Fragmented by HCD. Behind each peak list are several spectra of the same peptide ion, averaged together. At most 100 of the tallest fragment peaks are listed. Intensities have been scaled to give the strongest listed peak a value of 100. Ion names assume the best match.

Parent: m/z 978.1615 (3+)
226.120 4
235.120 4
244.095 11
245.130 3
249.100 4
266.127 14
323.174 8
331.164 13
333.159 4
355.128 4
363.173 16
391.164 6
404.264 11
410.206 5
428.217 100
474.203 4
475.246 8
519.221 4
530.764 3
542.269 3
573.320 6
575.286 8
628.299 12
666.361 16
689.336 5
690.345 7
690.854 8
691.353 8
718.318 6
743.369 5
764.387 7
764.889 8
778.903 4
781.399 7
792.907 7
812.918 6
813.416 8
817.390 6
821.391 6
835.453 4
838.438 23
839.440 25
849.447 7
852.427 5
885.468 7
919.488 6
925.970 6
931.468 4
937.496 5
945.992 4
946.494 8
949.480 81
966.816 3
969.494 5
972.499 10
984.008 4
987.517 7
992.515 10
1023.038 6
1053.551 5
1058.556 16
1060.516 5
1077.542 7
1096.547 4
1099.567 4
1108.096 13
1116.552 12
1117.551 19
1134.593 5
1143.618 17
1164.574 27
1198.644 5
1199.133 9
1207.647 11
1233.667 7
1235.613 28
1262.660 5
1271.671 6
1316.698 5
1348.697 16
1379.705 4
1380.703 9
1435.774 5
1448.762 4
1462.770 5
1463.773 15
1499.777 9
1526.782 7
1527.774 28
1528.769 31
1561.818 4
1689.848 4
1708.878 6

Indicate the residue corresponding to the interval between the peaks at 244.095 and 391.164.
The gap comes to 147.069. The residue that fits is phenylalanine (F), residue mass 147.068.

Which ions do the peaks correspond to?
y3	404.264
y5	666.361
y6	781.399
y7	852.427
y8	949.480
y8^2	475.246
y9	1077.542
y10	1164.574
y11	1235.613
y12	1348.697
y14	1561.818
y15	1708.878
y17^2	987.517
y18^2	1023.038
y19^2	1058.556
y20^2	1108.096
y21^2	1143.618
y22^2	1207.647
y23^2	1271.671
b3	244.095
b4	391.164
b5	519.221
b7	718.318
b8	817.390
b14^2	743.369
b15^2	792.907
b16^2	849.447
b19^2	992.515
y8-H2O	931.468
y9-NH3	1060.516
y9-NH3^2	530.764
y20-NH3^2	1099.567
y21-H2O^2	1134.593
y22-H2O^2	1198.644
y22-NH3^2	1199.133
y23-H2O^2	1262.660
b18-H2O^2	919.488
b19-NH3^2	984.008
a4	363.173
precursor-NH3^3	972.499
internal QP	226.120
internal GFQ	333.159

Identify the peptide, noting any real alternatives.
GEGFQQAVAAHKFNVLASQPADFDRTK
Confidence in the match: very strong, 99%
Not ruled out: nothing close

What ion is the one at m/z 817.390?
What appears at m/z 817.390 is b8, namely the first 8 residues (GEGFQQAV), charge 1+.

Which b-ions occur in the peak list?
b3, b4, b5, b7, b8, b14, b15, b16 and b19.